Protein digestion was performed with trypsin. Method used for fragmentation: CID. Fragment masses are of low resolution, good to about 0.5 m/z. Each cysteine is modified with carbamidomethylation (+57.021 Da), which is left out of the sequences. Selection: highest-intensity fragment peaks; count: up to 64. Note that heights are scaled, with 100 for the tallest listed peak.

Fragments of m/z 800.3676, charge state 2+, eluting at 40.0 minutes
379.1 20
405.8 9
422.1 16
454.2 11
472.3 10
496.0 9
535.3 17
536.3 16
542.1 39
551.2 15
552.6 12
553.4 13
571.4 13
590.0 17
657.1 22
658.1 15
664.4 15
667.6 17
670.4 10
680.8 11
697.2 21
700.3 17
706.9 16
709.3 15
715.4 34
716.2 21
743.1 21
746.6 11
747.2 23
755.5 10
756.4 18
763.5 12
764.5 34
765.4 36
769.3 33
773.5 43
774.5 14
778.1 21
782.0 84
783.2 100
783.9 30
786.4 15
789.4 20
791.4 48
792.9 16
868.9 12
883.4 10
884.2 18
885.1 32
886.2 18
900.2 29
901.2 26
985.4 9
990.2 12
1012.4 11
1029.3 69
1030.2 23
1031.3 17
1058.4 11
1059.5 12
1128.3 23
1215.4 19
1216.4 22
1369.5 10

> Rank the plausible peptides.
AVTLSVEDQDYM[+15.9949]GR
Reliability: 0.99
Could also be: none close

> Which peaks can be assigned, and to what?
y_8 = 1029.3, p-H2O(2+) = 791.4, y_4 = 542.1, y_12(2+) = 715.4, y_7 = 900.2, y_8 isotope = 1030.2, y_9 = 1128.3, y_5 = 657.1, y_3 = 379.1, y_10 = 1215.4, b_7 = 700.3, b_5-H2O = 454.2, b_10 = 1058.4, b_5 = 472.3

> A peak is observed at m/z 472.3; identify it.
m/z 472.3 is assigned as b_5, that is, the first 5 residues (AVTLS), charge 1+.

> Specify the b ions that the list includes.
b5, b7 and b10.

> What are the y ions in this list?
y3, y4, y5, y7, y8, y9, y10 and y12.

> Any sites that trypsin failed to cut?
No, none.